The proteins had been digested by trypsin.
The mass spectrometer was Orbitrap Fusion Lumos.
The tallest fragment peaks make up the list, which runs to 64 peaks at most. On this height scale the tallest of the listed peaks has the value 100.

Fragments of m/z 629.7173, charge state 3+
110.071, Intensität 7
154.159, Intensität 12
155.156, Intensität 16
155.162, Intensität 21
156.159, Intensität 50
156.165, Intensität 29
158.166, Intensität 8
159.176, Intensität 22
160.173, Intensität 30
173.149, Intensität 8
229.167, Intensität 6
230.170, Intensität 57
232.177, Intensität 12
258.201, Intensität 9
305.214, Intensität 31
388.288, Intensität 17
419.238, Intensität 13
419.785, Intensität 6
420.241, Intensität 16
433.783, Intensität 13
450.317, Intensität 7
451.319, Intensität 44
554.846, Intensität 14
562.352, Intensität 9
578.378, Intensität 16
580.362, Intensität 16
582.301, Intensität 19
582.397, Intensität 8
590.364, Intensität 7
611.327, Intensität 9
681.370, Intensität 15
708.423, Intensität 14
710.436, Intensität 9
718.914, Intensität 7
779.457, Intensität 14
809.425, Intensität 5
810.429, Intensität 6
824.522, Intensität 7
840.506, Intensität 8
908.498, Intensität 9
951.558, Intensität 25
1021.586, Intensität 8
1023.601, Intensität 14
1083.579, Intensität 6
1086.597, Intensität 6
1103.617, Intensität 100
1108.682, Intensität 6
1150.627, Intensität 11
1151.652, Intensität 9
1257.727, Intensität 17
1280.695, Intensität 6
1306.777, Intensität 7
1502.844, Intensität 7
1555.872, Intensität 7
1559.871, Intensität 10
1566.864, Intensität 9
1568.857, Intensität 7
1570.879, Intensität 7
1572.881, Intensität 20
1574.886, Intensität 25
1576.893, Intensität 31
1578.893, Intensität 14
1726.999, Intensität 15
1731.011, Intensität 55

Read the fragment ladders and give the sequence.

Neutral mass 1886.130 Da (precursor m/z 629.7173, 3+).

y ladder from the C-terminus, baseline water + proton = 19.018:
y1 451.319: +432.301 = K(+304.21)
y2 580.362: +129.043 = E
y3 708.423: +128.061 = Q
y4 779.457: +71.034 = A
y5 908.498: +129.041 = E
y6 1021.586: +113.088 = L/I
y7 1150.627: +129.041 = E
Step from the final y ion to the whole peptide (MH+): 736.51 = K(+304.21) with the terminal +304.21

Answer: the peptide is (tmtpro)-K(tmtpro)ELEAQEK(tmtpro), with calculated mass 1886.129 Da. The ladders do not distinguish L from I.

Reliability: confident, 99%
Ions assigned: 451.319 -> y1, 580.362 -> y2, 708.423 -> y3, 779.457 -> y4, 908.498 -> y5, 1021.586 -> y6, 1150.627 -> y7, 433.783 -> b2(2+), 1108.682 -> b4, 554.846 -> b4(2+), 590.364 -> b5(2+), 718.914 -> b7(2+), 562.352 -> y2-H2O, 305.214 -> whole tag